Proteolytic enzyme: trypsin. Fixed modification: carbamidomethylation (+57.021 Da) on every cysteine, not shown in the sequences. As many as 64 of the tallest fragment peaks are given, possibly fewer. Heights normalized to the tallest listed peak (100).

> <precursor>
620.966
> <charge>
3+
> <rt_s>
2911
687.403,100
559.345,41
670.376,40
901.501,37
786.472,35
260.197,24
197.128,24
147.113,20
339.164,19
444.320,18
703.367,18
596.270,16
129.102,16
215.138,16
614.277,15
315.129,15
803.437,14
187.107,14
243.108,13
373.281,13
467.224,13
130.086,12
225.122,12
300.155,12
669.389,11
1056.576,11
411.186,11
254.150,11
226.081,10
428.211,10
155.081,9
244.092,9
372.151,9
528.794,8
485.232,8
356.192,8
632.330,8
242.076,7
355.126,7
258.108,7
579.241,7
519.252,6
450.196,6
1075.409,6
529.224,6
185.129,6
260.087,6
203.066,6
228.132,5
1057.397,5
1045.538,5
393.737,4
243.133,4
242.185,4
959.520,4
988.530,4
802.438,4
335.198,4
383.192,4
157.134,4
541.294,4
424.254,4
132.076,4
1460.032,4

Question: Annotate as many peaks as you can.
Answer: 147.113 = y1 +K, 260.197 = y2 +L, 373.281 = y3 +L, 444.320 = y4 +A, 559.345 = y5 +D, 687.403 = y6 +Q, 786.472 = y7 +V, 393.737 = y7++, 901.501 = y8 +D, 988.530 = y9 +S, 243.133 = b2 +EL, 485.232 = b4 +NQ, 614.277 = b5 +E, 1075.409 = b10, 129.102 = y1-H2O, 130.086 = y1-NH3, 242.185 = y2-H2O, 669.389 = y6-H2O, 670.376 = y6-NH3, 335.198 = y6-H2O++, 225.122 = b2-H2O, 339.164 = b3-H2O, 467.224 = b4-H2O, 596.270 = b5-H2O, 1057.397 = b10-H2O, 215.138 = a2, 157.134 = internal AL-CO, 185.129 = internal AL, 203.066 = internal SD, 228.132 = internal LN, 242.076 = internal SDG-H2O, 243.108 = internal NQ, 244.092 = internal QD, 258.108 = internal QE, 260.087 = internal SDG, 300.155 = internal DAL, 315.129 = internal QDA, 356.192 = internal LNQ, 372.151 = internal NQE, 428.211 = internal QDAL

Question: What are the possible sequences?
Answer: ELNQESDGSDVQDALLK
Certainty: 99%
Other contenders: nothing close

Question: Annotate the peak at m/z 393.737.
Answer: The ion at m/z 393.737 is y7++, corresponding to the last 7 residues (VQDALLK), charge 2+.

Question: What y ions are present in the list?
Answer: y1, y2, y3, y4, y5, y6, y7, y8 and y9.

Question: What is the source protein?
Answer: Glutaredoxin domain-containing protein (SMACR_03922, A0A8S9A1F4), residues 134 to 150.

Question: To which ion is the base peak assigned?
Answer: The signal at m/z 687.403 is annotated y6: the last 6 residues (QDALLK), charge 1+.